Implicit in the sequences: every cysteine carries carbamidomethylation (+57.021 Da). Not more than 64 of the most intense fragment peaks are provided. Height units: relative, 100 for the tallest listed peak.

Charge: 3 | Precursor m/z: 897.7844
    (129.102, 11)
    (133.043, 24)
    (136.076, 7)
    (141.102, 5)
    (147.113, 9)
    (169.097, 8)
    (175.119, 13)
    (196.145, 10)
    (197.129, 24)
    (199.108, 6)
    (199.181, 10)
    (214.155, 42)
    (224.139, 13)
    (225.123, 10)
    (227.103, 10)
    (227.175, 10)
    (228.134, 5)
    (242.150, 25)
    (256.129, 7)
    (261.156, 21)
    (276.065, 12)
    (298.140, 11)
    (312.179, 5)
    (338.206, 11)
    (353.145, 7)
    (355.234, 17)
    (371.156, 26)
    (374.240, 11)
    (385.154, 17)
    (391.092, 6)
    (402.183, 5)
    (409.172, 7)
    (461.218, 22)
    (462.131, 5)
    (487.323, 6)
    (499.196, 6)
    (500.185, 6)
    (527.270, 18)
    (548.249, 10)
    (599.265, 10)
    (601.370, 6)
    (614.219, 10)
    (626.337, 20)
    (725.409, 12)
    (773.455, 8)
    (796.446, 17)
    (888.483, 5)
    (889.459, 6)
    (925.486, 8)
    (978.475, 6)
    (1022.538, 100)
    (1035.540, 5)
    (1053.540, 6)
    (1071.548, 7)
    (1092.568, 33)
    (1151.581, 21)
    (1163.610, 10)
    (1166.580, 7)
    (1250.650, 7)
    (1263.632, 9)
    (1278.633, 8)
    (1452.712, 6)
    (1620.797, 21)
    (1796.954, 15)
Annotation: 175.119 y1, 312.179 y2, 527.270 y4, 626.337 y5, 725.409 y6, 796.446 y7, 925.486 y8, 1022.538 y9, 1151.581 y10, 1250.650 y11, 1452.712 y13, 1620.797 y15, 242.150 b2, 355.234 b3, 1071.548 b10, 224.139 b2-H2O, 225.123 b2-NH3, 338.206 b3-NH3, 1053.540 b10-H2O, 214.155 a2, 141.102 PA-CO internal, 169.097 PA internal, 199.108 TP internal, 199.181 LL-CO internal, 227.103 EP internal, 227.175 LL internal, 228.134 GIG internal, 256.129 GTP internal, 276.065 DC internal, 298.140 PEA internal, 371.156 PASD internal, 599.265 PASDVE internal, 133.043 immonium C(cam)
Top hit: QLLLDCGIGTPASDVEPEAVVSQHR, probability 0.99
PTMs: only the fixed ones; Mass error: -0.7 ppm; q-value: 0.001; Observed mass: 2690.331 Da; Order not shown by the fragments: Q1-L2, L4-T10, P11-A12, S13-D14, S22-Q23

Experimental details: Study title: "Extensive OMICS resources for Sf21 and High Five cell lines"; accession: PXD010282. Species in the dataset: Spodoptera frugiperda and Trichoplusia ni. Sample details: strain: Sf21; material: cells; extract: tryptic peptides, high pH reversed-phase prefractionated; method: MaxQuant Andromeda peak list, HCD FTMS. Digestion: trypsin. The peak lists were processed by MaxQuant, which moves fragments of known charge to their 1+ m/z.